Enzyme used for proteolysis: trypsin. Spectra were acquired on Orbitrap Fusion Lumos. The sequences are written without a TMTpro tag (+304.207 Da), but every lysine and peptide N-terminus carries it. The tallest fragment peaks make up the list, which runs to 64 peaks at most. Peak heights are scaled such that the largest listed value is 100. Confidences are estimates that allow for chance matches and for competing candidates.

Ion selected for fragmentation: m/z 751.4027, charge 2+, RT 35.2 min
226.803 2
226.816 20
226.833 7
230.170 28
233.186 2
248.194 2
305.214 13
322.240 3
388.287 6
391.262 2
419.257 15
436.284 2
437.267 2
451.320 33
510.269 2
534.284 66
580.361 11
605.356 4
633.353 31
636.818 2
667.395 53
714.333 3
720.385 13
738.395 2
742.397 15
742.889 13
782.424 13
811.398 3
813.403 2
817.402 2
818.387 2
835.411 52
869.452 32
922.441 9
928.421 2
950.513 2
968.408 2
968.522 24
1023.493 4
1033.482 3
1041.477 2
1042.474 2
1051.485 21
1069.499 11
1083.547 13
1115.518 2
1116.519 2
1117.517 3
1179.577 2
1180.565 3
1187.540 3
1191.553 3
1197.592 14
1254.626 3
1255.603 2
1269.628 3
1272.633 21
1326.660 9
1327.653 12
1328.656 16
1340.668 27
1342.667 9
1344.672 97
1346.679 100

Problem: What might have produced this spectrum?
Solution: NDVSDSEK (very high)

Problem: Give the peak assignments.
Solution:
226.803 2 ?
226.816 20 ?
226.833 7 ?
230.170 28 ?
233.186 2 ?
248.194 2 ?
305.214 13 tag ion
322.240 3 ?
388.287 6 ?
391.262 2 a1
419.257 15 b1
436.284 2 ?
437.267 2 ?
451.320 33 y1
510.269 2 ?
534.284 66 b2
580.361 11 y2
605.356 4 a3
633.353 31 b3
636.818 2 ?
667.395 53 y3
714.333 3 ?
720.385 13 b4
738.395 2 ?
742.397 15 prec-H2O++
742.889 13 prec-NH3++
782.424 13 y4
811.398 3 ?
813.403 2 ?
817.402 2 b5-H2O
818.387 2 b5-NH3
835.411 52 b5
869.452 32 y5
922.441 9 b6
928.421 2 ?
950.513 2 y6-H2O
968.408 2 ?
968.522 24 y6
1023.493 4 a7
1033.482 3 b7-H2O
1041.477 2 ?
1042.474 2 ?
1051.485 21 b7
1069.499 11 ?
1083.547 13 y7
1115.518 2 ?
1116.519 2 ?
1117.517 3 ?
1179.577 2 ?
1180.565 3 ?
1187.540 3 ?
1191.553 3 ?
1197.592 14 ?
1254.626 3 ?
1255.603 2 ?
1269.628 3 ?
1272.633 21 ?
1326.660 9 ?
1327.653 12 ?
1328.656 16 ?
1340.668 27 ?
1342.667 9 ?
1344.672 97 ?
1346.679 100 ?

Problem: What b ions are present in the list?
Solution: b1, b2, b3, b4, b5, b6 and b7.

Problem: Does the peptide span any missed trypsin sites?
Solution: None.

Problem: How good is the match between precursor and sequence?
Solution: The calculated m/z is 751.4031, so the error is -0.6 ppm.